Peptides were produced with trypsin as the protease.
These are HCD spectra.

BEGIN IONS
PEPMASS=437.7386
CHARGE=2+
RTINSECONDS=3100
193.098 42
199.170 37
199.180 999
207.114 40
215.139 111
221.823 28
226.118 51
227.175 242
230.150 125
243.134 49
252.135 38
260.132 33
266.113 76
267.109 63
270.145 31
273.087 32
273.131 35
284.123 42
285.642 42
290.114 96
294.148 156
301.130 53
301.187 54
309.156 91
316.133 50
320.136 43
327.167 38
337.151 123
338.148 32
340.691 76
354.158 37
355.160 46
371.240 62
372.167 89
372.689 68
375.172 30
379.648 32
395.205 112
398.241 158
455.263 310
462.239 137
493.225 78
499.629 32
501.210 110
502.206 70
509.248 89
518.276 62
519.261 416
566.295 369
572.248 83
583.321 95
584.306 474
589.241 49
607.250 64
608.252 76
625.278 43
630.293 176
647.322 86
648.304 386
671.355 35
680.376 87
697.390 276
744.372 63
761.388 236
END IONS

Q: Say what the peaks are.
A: 294.148: y2, 462.239: y4, 519.261: y5, 260.132: y5(2+), 648.304: y6, 761.388: y7, 227.175: b2, 230.150: y2-64, 301.187: y3-64, 398.241: y4-64, 455.263: y5-64, 584.306: y6-64, 630.293: y6-18, 697.390: y7-64, 199.180: a2, 226.118: int(GPA), 266.113: int(EGP-18), 284.123: int(EGP), 316.133: int(PAM[Oxidation]), 355.160: int(EGPA)

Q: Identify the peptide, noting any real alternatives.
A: ILEGPAM[Oxidation]K [confident, 99%]
Likely co-fragmented peptide: AYHEALDNGYR (3+, m/z 436.87): 372.167: b3, 395.205: y3, 501.210: b4, 509.248: y4, 572.248: b5